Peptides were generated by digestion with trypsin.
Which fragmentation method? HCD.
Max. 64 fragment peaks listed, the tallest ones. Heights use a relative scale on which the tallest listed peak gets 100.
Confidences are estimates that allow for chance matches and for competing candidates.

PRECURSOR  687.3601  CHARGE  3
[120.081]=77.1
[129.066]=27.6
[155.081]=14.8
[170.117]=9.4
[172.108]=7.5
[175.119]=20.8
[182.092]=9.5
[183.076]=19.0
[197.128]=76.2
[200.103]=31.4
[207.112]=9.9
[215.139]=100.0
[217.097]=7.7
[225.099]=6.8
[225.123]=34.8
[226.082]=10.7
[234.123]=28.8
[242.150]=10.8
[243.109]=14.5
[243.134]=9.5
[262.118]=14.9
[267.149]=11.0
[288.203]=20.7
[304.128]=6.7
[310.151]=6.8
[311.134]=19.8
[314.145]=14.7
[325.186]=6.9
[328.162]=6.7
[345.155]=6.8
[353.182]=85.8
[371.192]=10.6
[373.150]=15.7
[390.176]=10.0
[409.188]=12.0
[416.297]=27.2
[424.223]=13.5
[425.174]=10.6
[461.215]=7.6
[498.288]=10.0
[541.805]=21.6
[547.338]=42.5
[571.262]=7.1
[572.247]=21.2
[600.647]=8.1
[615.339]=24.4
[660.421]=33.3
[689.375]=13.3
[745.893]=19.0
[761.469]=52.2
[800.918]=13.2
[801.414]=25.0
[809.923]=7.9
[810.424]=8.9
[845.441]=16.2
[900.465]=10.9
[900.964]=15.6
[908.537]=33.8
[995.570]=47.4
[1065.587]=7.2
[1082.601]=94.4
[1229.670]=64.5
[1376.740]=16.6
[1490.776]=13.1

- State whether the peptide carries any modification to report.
  Modifications to report: none.

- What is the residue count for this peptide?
  The peptide has 17 residues.

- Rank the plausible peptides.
  EIQAQNFFSSFTLMKLR, confident, 99%

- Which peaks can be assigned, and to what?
  215.14 (a(2)); 1082.60 (y(9)); 353.18 (b(3)-H2O); 120.08 (imm(F)); 1229.67 (y(10)); 761.47 (y(6)); 995.57 (y(8)); 547.34 (y(4)); 225.12 (b(2)-H2O); 908.54 (y(7)); 660.42 (y(5)); 200.10 (int(QA)); 234.12 (int(NF-CO)); 416.30 (y(3)); 801.41 (y(13)-NH3²⁺); 615.34 (y(10)²⁺); 541.81 (y(9)²⁺); 175.12 (y(1)); 288.20 (y(2)); 745.89 (y(12)²⁺); 1376.74 (y(11)); 845.44 (y(14)²⁺); 900.96 (y(15)-NH3²⁺); 262.12 (int(NF)); 314.15 (int(AQN)); 243.11 (int(QN)); 424.22 (b(4)-H2O); 800.92 (y(13)-H2O²⁺); 1490.78 (y(12)); 409.19 (int(NFF)); 900.47 (y(15)-H2O²⁺); 242.15 (int(IQ)); 371.19 (b(3)); 390.18 (int(QNF)); 498.29 (y(8)²⁺); 243.13 (b(2)); 810.42 (y(13)²⁺ M+1); 809.92 (y(13)²⁺); 461.22 (int(AQNF)); 172.11 (int(QA-CO)); 328.16 (int(QAQ))

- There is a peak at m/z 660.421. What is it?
  m/z 660.421 is identified as y(5), representing the last 5 residues (LMKLR), charge 1+.